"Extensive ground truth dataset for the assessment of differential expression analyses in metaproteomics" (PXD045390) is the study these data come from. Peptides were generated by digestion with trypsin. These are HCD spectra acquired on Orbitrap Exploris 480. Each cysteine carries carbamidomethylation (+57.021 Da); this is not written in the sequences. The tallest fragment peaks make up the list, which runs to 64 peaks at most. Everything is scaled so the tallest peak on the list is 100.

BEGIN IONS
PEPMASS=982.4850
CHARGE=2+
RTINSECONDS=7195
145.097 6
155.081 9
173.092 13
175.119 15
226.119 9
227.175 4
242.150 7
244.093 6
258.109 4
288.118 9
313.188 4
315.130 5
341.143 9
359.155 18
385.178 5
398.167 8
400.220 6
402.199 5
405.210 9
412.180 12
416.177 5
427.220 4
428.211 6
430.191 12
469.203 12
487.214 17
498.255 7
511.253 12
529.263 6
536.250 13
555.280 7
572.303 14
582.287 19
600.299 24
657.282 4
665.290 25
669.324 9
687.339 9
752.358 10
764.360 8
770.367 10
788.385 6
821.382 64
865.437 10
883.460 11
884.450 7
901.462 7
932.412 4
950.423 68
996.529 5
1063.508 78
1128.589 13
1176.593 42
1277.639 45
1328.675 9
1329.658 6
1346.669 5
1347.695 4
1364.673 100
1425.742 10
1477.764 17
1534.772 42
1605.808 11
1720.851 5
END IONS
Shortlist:
1) ATADAGLSTLIEGVEMTER (confidence 99%)
Calculated monoisotopic mass: 1962.9568 Da | Precursor error: -0.7 ppm | Matched intensity: 83% | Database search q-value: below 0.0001 | Neutral mass: 1962.955 Da | Order taken from the database: A1-T2, T17-E18
Fragment annotation: {"a2": 145.097, "b2-H2O": 155.081, "b2": 173.092, "y1": 175.119, "b3-H2O": 226.119, "internal LI": 227.175, "internal AGL": 242.150, "internal DAG": 244.093, "internal ADA": 258.109, "internal TAD": 288.118, "internal ADAG": 315.130, "b4-H2O": 341.143, "b4": 359.155, "a5": 402.199, "y3": 405.210, "b5-H2O": 412.180, "b5": 430.191, "b6-H2O": 469.203, "b6": 487.214, "y4": 536.250, "a7": 572.303, "b7-H2O": 582.287, "b7": 600.299, "y5": 665.290, "b8-H2O": 669.324, "y6": 764.360, "b9-H2O": 770.367, "b9": 788.385, "y7": 821.382, "b10": 901.462, "y8-H2O": 932.412, "y8": 950.423, "b11-H2O": 996.529, "y9": 1063.508, "y10": 1176.593, "y11": 1277.639, "y12-H2O": 1346.669, "y12": 1364.673, "y13": 1477.764, "y14": 1534.772, "y15": 1605.808, "y16": 1720.851}